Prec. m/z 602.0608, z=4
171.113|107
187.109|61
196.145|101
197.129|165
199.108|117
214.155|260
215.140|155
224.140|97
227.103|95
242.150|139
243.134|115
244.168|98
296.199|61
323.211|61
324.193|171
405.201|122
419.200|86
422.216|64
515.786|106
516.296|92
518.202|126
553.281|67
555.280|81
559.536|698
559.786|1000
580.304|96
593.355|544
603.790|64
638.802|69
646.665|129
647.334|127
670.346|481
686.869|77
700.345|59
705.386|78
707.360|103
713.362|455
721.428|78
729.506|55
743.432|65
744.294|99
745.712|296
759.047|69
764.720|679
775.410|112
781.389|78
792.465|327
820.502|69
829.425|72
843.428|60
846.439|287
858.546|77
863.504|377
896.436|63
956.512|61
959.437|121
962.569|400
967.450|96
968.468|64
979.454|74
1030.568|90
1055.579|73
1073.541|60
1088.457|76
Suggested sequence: LGPEAFRFDGGVEAIATRQNEK (confidence 90%)
Mods: none
Elemental formula: C105H165N31O34
Calculated monoisotopic mass: 2404.2135 Da
Error: +0.2 ppm
Cleavages seen: 10 of 21
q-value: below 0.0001
Ions assigned: 171.11 b2 | 515.79 y9++ | 559.54 y20++++ | 559.79 y20++++ isotope | 580.30 y10++ | 646.67 y17+++ | 670.35 y18+++ | 686.87 y13++ | 713.36 y19+++ | 745.71 y20+++ | 764.72 y21+++ | 775.41 y6 | 829.43 y7-NH3 | 846.44 y7 | 1030.57 y9

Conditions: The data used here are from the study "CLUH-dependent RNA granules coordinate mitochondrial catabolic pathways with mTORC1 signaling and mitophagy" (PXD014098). Sampled organism(s): Mus musculus. Recorded for this sample: material: primary hepatocytes; genotype: liver-specific Cluh knockout. Digestion enzyme: trypsin. The peptide ions were fragmented by HCD; the mass spectrometer was Q Exactive.